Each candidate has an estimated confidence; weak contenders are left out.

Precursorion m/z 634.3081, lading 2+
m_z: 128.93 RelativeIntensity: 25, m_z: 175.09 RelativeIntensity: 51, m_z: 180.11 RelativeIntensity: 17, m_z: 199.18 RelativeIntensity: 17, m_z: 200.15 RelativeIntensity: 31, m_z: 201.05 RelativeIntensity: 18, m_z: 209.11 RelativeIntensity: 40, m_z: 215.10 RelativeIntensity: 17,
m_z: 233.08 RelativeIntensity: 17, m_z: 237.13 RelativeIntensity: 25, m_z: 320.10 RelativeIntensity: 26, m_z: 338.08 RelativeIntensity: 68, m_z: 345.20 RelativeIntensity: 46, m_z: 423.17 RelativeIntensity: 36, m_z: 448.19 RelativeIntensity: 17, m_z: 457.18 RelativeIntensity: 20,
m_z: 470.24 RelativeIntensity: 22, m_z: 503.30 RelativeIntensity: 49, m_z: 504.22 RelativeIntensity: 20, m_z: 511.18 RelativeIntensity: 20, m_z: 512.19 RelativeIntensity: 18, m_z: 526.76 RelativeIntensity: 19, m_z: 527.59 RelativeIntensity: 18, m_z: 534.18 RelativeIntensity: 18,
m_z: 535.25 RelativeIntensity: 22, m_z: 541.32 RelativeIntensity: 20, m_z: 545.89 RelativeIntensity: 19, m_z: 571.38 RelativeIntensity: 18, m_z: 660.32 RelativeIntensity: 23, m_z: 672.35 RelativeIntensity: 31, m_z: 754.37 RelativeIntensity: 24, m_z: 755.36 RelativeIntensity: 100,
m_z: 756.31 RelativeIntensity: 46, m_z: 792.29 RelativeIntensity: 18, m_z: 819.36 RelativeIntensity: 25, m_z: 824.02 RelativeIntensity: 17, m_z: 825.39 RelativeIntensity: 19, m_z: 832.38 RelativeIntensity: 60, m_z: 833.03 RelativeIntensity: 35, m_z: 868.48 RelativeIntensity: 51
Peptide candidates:
1. QFHTEISSYR [fairly confident, 90%]
Modifications: none; Mass error: +1.9 ppm; Backbone bonds with an ion: 3 of 9; Source protein: SxtJ (Tery_1684, Q114W9); Residues: 113-122; Protein's organism: Trichodesmium erythraeum
Annotation: [(175.09, "y1"), (320.10, "y2-H2O"), (338.08, "y2"), (754.37, "y6"), (825.39, "b7-H2O")]

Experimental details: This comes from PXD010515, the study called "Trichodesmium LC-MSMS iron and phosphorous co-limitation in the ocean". The material is from Trichodesmium erythraeum IMS101. Conditions of this sample: strain: IMS101. enzyme=trypsin. Run on Orbitrap Fusion. Expect fragment mass errors of up to 0.5 m/z.